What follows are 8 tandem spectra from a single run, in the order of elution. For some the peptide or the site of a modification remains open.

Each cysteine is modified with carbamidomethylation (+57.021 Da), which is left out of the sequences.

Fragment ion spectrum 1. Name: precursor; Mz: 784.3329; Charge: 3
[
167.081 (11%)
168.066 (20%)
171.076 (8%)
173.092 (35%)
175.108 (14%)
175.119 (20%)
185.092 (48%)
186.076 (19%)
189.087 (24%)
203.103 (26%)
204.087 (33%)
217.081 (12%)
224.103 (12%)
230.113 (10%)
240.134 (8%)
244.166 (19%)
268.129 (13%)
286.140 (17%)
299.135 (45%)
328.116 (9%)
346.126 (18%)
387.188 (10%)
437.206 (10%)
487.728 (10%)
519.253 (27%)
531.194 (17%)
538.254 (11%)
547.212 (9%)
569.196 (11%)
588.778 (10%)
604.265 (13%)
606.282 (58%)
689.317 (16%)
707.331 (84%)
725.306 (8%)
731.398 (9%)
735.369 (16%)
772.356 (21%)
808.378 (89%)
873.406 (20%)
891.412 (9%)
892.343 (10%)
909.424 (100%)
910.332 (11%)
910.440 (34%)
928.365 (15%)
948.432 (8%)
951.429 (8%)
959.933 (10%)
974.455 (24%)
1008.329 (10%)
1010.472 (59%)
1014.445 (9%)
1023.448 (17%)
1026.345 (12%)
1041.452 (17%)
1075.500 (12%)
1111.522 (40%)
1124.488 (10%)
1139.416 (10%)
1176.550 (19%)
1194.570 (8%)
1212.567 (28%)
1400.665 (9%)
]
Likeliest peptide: TAGS[+79.9663]PGSSDEGITTTTTTSSQER (0.85); else TAGSPGS[+79.9663]SDEGITTTTTTSSQER (0.05); else TAGSPGSS[+79.9663]DEGITTTTTTSSQER (0.05)
The fragments leave the site open.
Interpreted peaks (best match): 171.076 is int TS-H2O, 173.092 is b2, 175.108 is int TT-CO, 175.119 is y1, 185.092 is int TT-H2O, 189.087 is int TS, 203.103 is int TT, 230.113 is b3, 299.135 is b4-H3PO4, 519.253 is y4, 606.282 is y5, 689.317 is y6-H2O, 707.331 is y6, 808.378 is y7, 891.412 is y8-H2O, 909.424 is y8, 928.365 is b11-H3PO4, 1008.329 is b11-H2O, 1010.472 is y9, 1026.345 is b11, 1041.452 is b12-H3PO4, 1111.522 is y10, 1139.416 is b12, 1212.567 is y11

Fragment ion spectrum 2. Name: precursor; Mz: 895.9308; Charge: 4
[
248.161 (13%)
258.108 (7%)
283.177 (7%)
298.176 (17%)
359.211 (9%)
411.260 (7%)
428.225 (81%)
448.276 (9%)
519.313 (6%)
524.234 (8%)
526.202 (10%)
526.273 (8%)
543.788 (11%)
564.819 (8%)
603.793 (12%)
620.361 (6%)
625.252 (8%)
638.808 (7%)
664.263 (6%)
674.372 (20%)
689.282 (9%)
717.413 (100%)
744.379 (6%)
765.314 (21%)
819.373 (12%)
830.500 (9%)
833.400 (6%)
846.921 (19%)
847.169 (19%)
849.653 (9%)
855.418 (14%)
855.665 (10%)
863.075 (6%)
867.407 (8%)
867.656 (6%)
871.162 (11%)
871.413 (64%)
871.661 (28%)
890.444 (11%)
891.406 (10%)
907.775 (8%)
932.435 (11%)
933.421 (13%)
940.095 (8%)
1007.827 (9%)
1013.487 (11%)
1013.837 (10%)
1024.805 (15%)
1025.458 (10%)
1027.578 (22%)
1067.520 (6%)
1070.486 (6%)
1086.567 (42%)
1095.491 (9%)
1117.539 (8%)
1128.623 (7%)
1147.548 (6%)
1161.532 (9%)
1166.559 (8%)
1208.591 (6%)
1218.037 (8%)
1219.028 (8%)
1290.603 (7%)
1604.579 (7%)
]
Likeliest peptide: RTST[+79.9663]PPVNNTDQLSSHPASSYNTNTLPTASITK (0.50); else RTS[+79.9663]TPPVNNTDQLSSHPASSYNTNTLPTASITK (0.30); else RT[+79.9663]STPPVNNTDQLSSHPASSYNTNTLPTASITK (0.10)
The fragments leave the site open.
Interpreted peaks (best match): 248.161 is y2, 359.211 is y7 2+, 428.225 is b4-H3PO4, 448.276 is y4, 519.313 is y5, 524.234 is b9 2+, 526.202 is b4, 564.819 is y11-H2O 2+, 620.361 is y6, 717.413 is y7, 819.373 is b7, 830.500 is y8, 933.421 is b8, 1027.578 is y10-H2O, 1128.623 is y11-H2O, 1208.591 is y23-NH3 2+, 1218.037 is b22 2+

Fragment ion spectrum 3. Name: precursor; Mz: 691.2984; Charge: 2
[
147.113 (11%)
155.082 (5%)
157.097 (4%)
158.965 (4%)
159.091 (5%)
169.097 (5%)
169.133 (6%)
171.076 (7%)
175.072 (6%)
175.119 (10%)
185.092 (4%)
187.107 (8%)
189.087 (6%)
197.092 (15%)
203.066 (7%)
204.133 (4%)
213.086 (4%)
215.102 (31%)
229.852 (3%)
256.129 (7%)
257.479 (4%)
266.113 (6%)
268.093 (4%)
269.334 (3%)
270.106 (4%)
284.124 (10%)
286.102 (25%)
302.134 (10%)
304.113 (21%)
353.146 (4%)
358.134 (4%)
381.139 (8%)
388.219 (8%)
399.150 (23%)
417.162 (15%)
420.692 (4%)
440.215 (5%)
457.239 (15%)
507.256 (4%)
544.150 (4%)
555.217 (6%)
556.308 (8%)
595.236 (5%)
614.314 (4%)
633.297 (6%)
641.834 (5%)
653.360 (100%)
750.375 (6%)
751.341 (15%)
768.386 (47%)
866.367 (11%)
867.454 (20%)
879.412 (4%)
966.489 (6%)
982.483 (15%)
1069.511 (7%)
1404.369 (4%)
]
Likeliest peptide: [+42.0106]-ATSDVDPVS[+79.9663]GPSK (0.90); else [+42.0106]-ATSDVDPVSGPS[+79.9663]K (0.10)
The fragments leave the site open.
Interpreted peaks (best match): 147.113 is y1, 155.082 is int GP, 157.097 is int PS-CO, 171.076 is int TS-H2O, 175.072 is int SD-CO, 185.092 is int PS, 187.107 is a2, 189.087 is int TS, 197.092 is b2-H2O, 203.066 is int SD, 213.086 is int DP, 215.102 is b2, 284.124 is b3-H2O, 286.102 is int TSD-H2O, 302.134 is b3, 304.113 is int TSD, 388.219 is y4, 399.150 is b4-H2O, 417.162 is b4, 457.239 is y5-H3PO4, 555.217 is y5, 556.308 is y6-H3PO4, 653.360 is y7-H3PO4, 751.341 is y7, 768.386 is y8-H3PO4, 866.367 is y8, 867.454 is y9-H3PO4, 982.483 is y10-H3PO4, 1069.511 is y11-H3PO4

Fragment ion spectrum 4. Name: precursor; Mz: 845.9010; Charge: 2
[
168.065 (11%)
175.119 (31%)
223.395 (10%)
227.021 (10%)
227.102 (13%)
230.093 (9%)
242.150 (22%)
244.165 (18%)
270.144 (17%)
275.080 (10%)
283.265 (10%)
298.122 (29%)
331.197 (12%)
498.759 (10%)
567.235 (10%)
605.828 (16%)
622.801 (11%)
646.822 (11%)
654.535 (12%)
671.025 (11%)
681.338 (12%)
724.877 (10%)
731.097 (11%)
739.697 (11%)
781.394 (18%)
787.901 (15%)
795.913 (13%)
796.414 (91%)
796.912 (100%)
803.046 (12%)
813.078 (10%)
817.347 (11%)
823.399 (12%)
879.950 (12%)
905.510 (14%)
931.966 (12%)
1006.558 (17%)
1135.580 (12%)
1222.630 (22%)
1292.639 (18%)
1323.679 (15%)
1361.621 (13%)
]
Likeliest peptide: S[+79.9663]SITSETAFIDKSPK (0.80); else SS[+79.9663]ITSETAFIDKSPK (0.15)
The fragments leave the site open.
Interpreted peaks (best match): 244.165 is y2, 270.144 is b3-H3PO4, 331.197 is y3, 796.912 is parent-H3PO4 2+, 905.510 is y8, 1006.558 is y9, 1222.630 is y11, 1323.679 is y12

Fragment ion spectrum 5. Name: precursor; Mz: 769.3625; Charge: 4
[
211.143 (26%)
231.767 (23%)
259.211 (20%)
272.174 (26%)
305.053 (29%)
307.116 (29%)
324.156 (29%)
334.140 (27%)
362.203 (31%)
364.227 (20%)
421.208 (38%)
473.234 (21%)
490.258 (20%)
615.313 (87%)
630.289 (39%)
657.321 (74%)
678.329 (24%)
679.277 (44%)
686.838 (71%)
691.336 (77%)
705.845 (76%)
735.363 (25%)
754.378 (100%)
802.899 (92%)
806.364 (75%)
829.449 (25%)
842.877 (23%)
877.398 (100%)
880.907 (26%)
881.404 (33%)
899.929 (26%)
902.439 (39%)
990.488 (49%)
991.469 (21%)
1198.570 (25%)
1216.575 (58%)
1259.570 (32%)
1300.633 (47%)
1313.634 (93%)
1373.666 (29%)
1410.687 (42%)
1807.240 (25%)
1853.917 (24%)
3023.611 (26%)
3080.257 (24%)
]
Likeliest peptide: FDKTLS[+79.9663]PTEEELPPPPPELADSNQGGTK (0.80); else FDKT[+79.9663]LSPTEEELPPPPPELADSNQGGTK (0.05)
The fragments leave the site open.
Interpreted peaks (best match): 211.143 is int LP, 324.156 is int PPE, 362.203 is y4, 421.208 is int PPPE, 473.234 is y5-NH3, 490.258 is y5, 615.313 is int PPPPPE, 630.289 is b11-H3PO4 2+, 657.321 is y13 2+, 679.277 is b11 2+, 686.838 is b12-H3PO4 2+, 691.336 is y7, 705.845 is y14 2+, 735.363 is b13-H3PO4 2+, 754.378 is y15 2+, 802.899 is y16 2+, 806.364 is y8, 877.398 is y9, 881.404 is b15 2+, 990.488 is y10, 1198.570 is y12-H2O, 1216.575 is y12, 1259.570 is b11-H3PO4, 1313.634 is y13, 1410.687 is y14

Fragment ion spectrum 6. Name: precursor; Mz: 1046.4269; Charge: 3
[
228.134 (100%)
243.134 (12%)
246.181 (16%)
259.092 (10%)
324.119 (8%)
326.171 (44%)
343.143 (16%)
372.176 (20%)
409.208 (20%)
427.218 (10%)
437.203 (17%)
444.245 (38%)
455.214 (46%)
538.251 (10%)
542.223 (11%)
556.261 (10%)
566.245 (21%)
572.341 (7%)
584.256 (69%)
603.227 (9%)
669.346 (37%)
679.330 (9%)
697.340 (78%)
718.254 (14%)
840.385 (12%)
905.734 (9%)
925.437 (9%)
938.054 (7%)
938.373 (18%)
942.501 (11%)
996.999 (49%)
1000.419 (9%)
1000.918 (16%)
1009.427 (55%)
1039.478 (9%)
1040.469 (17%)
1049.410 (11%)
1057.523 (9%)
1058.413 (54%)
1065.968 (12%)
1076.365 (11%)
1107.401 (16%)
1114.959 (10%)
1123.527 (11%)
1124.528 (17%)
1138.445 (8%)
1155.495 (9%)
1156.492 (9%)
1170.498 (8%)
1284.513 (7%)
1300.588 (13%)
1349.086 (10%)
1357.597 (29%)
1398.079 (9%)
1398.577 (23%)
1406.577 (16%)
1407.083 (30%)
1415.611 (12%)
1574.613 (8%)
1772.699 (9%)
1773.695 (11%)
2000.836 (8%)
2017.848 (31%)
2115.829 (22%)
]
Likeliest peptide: VQPDLEELPMNMEDNEDAES[+79.9663]TKS[+79.9663]EVK (0.75); else VQPDLEELPMNMEDNEDAEST[+79.9663]KS[+79.9663]EVK (0.15)
The fragments leave the site open.
Interpreted peaks (best match): 228.134 is b2, 246.181 is y2, 326.171 is int PDL, 343.143 is int PMN, 372.176 is int LEE, 444.245 is y4-H3PO4, 455.214 is int PDLE, 542.223 is y4, 572.341 is y5-H3PO4, 584.256 is int PDLEE, 603.227 is int PMNME, 697.340 is int PDLEEL, 718.254 is int PMNMED, 840.385 is y7-H3PO4, 938.373 is y7, 1040.469 is y9-H3PO4, 1058.413 is y18-H3PO4 2+, 1107.401 is y18 2+, 1114.959 is y19-H3PO4 2+, 1138.445 is y9, 1155.495 is y10-H3PO4, 1156.492 is y10-H3PO4 M+1, 1398.577 is y12-H3PO4, 1406.577 is y24-H3PO4 2+, 1407.083 is y24-H3PO4 2+ M+1, 1773.695 is y15-H3PO4, 2115.829 is y18-H3PO4

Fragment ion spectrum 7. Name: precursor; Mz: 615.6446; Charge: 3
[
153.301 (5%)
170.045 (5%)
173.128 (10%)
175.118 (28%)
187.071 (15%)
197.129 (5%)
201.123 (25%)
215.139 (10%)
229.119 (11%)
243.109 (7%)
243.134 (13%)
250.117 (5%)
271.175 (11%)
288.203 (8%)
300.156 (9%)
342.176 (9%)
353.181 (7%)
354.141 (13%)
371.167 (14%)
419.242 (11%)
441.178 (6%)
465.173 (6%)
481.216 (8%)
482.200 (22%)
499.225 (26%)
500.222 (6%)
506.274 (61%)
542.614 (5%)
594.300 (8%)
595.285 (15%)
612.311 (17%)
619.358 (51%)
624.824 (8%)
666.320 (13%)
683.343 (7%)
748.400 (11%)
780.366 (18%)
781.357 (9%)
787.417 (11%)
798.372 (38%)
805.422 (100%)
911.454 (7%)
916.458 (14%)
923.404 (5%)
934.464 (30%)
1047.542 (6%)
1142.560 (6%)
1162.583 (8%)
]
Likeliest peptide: QNQQLADLEGEISMLR (0.99)
Interpreted peaks: 173.128 is int IS-CO, 175.118 is y1, 187.071 is int AD, 201.123 is int IS, 215.139 is int LE-CO, 229.119 is int DL, 243.109 is b2, 243.134 is int LE, 271.175 is y2-NH3, 288.203 is y2, 300.156 is int LAD, 354.141 is b3-NH3, 371.167 is b3, 419.242 is y3, 481.216 is b4-H2O, 482.200 is b4-NH3, 499.225 is b4, 506.274 is y4, 594.300 is b5-H2O, 595.285 is b5-NH3, 612.311 is b5, 619.358 is y5, 666.320 is b6-NH3, 683.343 is b6, 748.400 is y6, 780.366 is b7-H2O, 787.417 is y7-H2O, 798.372 is b7, 805.422 is y7, 911.454 is b8, 916.458 is y8-H2O, 934.464 is y8, 1047.542 is y9, 1162.583 is y10

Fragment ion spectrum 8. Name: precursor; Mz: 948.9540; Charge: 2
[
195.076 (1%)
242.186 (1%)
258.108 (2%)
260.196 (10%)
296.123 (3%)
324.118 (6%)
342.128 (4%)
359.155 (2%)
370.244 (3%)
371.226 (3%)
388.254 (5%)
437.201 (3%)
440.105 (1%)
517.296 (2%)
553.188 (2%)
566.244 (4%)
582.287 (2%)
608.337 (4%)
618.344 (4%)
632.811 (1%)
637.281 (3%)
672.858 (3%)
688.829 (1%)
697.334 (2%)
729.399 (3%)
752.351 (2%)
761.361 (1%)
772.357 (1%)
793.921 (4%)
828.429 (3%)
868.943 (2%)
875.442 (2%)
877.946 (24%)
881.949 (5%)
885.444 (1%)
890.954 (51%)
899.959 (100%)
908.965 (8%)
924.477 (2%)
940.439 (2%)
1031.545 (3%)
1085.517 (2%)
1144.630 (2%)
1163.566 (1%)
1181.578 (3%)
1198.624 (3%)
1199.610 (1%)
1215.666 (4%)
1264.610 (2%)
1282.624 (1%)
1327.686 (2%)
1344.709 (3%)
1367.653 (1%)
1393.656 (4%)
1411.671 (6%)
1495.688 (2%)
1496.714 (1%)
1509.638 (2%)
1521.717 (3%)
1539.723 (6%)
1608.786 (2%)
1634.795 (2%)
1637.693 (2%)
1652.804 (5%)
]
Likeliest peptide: [+42.0106]-TS[+79.9663]ELEALRQETEQLK (0.90); else [+42.0106]-T[+79.9663]SELEALRQETEQLK (0.05)
The fragments leave the site open.
Interpreted peaks (best match): 242.186 is y2-H2O, 258.108 is int QE, 260.196 is y2, 342.128 is b3-H3PO4, 359.155 is int QET, 370.244 is y3-H2O, 371.226 is y3-NH3, 388.254 is y3, 440.105 is b3, 517.296 is y4, 553.188 is b4, 608.337 is y10 2+, 618.344 is y5, 672.858 is y11 2+, 729.399 is y12 2+, 793.921 is y13 2+, 828.429 is y14-H3PO4 2+, 875.442 is y7, 899.959 is parent-H3PO4 2+, 924.477 is b8-H3PO4, 940.439 is parent-NH3 2+, 1031.545 is y8, 1144.630 is y9, 1181.578 is b10-H3PO4, 1215.666 is y10, 1282.624 is b11-H3PO4, 1327.686 is y11-NH3, 1344.709 is y11, 1411.671 is b12-H3PO4, 1509.638 is b12, 1539.723 is b13-H3PO4, 1637.693 is b13, 1652.804 is b14-H3PO4

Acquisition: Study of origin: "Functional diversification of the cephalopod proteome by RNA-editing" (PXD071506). The study's record names Homo sapiens and Doryteuthis pealeii. The study examines how extensive ADAR-mediated RNA editing (protein recoding) in the squid Doryteuthis pealeii reshapes the proteome, covering protein abundance, stability, subcellular localization, post-translational modifications and enzyme activity. It uses multi-protease abundance proteomics, phosphoproteomics and solvent-shift assays, with follow-up functional work on edited variants of the E3 ligase MARCHF5. For digestion, trypsin was used. Fragmentation was carried out by HCD, with Orbitrap Exploris 480 as the instrument.